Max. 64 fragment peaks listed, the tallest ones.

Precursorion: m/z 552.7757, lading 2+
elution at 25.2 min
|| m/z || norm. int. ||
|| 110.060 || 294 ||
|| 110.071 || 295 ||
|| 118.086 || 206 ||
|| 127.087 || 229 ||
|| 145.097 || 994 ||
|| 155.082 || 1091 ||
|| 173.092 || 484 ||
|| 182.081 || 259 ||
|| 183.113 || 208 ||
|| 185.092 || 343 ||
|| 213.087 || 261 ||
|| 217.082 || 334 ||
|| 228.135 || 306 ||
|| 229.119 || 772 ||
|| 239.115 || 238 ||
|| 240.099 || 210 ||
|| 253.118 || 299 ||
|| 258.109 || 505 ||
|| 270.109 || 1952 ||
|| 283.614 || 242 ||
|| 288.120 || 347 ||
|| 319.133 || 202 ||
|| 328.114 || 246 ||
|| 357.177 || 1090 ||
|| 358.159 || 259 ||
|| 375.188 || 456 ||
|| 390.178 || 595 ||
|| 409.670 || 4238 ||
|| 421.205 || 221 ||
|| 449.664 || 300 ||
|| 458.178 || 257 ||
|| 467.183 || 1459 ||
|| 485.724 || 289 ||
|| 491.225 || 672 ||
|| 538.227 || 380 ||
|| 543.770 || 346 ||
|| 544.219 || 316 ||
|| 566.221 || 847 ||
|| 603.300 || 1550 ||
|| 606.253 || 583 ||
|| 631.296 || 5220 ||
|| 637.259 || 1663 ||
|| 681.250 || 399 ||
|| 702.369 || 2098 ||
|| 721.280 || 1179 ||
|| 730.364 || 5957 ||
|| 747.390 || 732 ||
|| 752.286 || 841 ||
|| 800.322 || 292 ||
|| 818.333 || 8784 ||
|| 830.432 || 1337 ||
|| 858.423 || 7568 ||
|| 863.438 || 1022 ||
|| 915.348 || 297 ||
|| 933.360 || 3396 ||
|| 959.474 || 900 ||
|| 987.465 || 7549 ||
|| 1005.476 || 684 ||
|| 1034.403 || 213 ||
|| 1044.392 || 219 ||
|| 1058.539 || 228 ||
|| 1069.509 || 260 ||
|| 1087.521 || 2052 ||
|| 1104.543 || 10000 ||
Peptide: SRYSHVQEV
Reliability: 98%
Explained intensity: 54%
Bonds covered: 4 of 8
Neutral mass: 1103.537 Da
Fragment annotation: 110.07 [Imm-H]; 118.09 [y1]; 229.12 [y2-H2O]; 357.18 [y3-H2O]; 358.16 [y3-NH3]; 375.19 [y3]; 390.18 [b3-NH3]; 421.21 [b7-NH3²⁺]; 485.72 [b8-NH3²⁺]; 543.77 [p-H2O²⁺]; 603.30 [a5]; 631.30 [b5]; 702.37 [a6]; 730.36 [b6]; 830.43 [a7]; 858.42 [b7]; 959.47 [a8]; 987.47 [b8]; 1104.54 [p]
Probably mixed in: ATDPDDTHAY [z=2] - 173.09 [b2]; 182.08 [y1]; 253.12 [y2]; 288.12 [b3]; 491.23 [y4]; 606.25 [y5]; 721.28 [y6]; 818.33 [y7]; 933.36 [y8]; 1034.40 [y9]

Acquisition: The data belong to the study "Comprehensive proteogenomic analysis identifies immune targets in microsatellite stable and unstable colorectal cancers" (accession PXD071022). The sample was sourced from Homo sapiens. The sample: material: primary tumor tissue (colon); clinical group: colorectal adenocarcinoma; extract: HLA class I peptides (W6/32 immunoprecipitation). Measurement was carried out with no protease digestion. For these measurements the instrument was Orbitrap Ascend.